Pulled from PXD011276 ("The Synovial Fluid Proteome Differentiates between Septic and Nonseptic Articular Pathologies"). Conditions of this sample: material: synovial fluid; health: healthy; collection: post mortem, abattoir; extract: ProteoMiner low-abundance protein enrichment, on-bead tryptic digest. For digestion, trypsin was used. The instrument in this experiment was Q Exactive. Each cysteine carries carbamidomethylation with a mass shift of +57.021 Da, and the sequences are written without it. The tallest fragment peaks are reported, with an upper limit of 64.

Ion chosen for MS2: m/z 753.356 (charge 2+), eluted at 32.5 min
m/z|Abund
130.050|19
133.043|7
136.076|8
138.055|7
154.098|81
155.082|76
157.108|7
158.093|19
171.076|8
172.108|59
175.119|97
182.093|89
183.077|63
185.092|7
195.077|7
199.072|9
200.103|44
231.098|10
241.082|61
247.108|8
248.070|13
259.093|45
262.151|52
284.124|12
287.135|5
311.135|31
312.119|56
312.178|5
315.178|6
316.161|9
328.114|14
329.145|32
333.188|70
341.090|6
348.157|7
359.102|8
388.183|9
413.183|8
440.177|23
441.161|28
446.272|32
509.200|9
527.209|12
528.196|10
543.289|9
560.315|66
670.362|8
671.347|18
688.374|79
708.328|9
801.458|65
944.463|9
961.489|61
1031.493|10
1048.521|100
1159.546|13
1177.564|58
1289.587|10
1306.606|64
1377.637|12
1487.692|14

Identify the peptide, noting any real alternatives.
1. QAEESCLQNLASR (0.99)

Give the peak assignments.
1048.52	y9+
175.12	y1+
182.09	b2-H2O+
688.37	y6+
333.19	y3+
560.32	y5+
801.46	y7+
1306.61	y11+
183.08	b2-NH3+
961.49	y8+
241.08	internal EE-H2O
172.11	a2+
1177.56	y10+
312.12	b3-NH3+
262.15	y2+
259.09	internal EE
200.10	b2+
446.27	y4+
329.15	b3+
311.14	b3-H2O+
441.16	b4-NH3+
440.18	b4-H2O+
158.09	y1-NH3+
671.35	y6-NH3+
1159.55	y10-H2O+
248.07	internal SC
527.21	b5-H2O+
1377.64	y12+
231.10	internal EE-CO
1289.59	y11-NH3+
528.20	b5-NH3+
1031.49	y9-NH3+
543.29	y5-NH3+
316.16	y3-NH3+
944.46	y8-NH3+
670.36	y6-H2O+
157.11	y1-H2O+
133.04	immonium C(cam)
315.18	y3-H2O+

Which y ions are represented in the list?
y1, y2, y3, y4, y5, y6, y7, y8, y9, y10, y11 and y12.